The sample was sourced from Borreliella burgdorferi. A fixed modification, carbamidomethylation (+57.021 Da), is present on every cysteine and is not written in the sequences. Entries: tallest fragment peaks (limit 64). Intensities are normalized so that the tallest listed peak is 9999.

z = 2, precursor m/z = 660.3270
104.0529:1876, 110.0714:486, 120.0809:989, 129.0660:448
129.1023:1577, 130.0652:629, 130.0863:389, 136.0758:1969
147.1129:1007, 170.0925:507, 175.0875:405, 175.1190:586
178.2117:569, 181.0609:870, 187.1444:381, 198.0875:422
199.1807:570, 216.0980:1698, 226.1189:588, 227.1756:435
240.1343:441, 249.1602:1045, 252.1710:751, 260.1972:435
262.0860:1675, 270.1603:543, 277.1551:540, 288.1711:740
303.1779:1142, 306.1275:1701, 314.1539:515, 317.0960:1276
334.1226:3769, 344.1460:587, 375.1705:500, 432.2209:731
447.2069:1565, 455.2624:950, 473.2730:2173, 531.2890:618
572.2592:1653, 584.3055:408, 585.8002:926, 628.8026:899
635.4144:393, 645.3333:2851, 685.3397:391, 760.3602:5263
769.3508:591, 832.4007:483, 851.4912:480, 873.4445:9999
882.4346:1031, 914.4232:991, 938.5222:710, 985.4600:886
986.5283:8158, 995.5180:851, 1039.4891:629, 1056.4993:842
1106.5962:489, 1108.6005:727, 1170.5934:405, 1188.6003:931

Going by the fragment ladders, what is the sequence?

In neutral form, the 2+ precursor at m/z 660.3270 has a mass of 1318.639 Da.

y ladder as read from the C-terminus, with water plus a proton (19.018) as the base:
y1 175.1190: +156.1012 = R
y? 303.1779: +128.0589 = tentatively Q, or A + G, order unknown
y? 432.2209: +129.0430 = E
y? 531.2890: +99.0681 = V
y? 645.3333: +114.0443 = N
y? 760.3602: +115.0269 = D
y? 873.4445: +113.0843 = L/I
y? 986.5283: +113.0838 = L/I
y? 1188.6003: +202.0720 = tentatively A + M, or D + S, order unknown
From the final y ion to the whole peptide (MH+): 131.05 = M

The b ions, taken from the N-terminus, build up from a proton (1.007):
b2 334.1226: +333.1153 = tentatively M(+15.99) + W, order unknown
b3 447.2069: +113.0843 = L/I

These steps get as far as M(202.0720 Da)LLDNVE(128.0589 Da)R, leaving the gaps open. Each L may be isoleucine.

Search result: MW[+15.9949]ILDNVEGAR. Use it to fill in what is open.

202.0720: W[+15.9949], 202.074 by calculation
128.0589: GA, 128.059 by calculation
Whole peptide: calculated 1318.634 Da, measured 1318.639.

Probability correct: 0.85
Not ruled out: M[+15.9949]WILDNVEGAR, 0.15
Marked peaks, assuming the first: [(175.12, "y1"), (303.18, "y3"), (432.22, "y4"), (531.29, "y5"), (645.33, "y6"), (760.36, "y7"), (873.44, "y8"), (986.53, "y9"), (1188.60, "y10"), (334.12, "b2"), (447.21, "b3"), (1170.59, "y10-H2O"), (585.80, "y10-H2O 2+"), (306.13, "a2"), (129.07, "int. GA"), (199.18, "int. IL-CO"), (227.18, "int. IL"), (104.05, "imm M")]